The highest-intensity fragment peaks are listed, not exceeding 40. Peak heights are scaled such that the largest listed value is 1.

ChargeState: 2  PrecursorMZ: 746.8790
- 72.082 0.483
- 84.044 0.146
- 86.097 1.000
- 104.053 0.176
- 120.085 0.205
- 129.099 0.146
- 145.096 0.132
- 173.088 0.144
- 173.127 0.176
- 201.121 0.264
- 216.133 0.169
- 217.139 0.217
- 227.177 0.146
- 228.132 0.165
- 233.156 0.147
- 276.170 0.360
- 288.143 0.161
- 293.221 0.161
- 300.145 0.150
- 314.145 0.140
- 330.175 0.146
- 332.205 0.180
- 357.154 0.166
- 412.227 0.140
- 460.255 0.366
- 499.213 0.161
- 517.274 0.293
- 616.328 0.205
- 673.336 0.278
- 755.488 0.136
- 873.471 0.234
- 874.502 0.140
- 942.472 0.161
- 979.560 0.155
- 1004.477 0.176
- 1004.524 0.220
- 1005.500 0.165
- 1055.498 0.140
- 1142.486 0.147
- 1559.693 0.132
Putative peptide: none found

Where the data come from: Sample conditions: organism: Lactobacillus reuteri; strain: ATCC 23272; material: cell pellet; time: 60 h growth; medium: MRS broth, anaerobic. Enzyme: trypsin. These spectra were measured on TripleTOF 5600.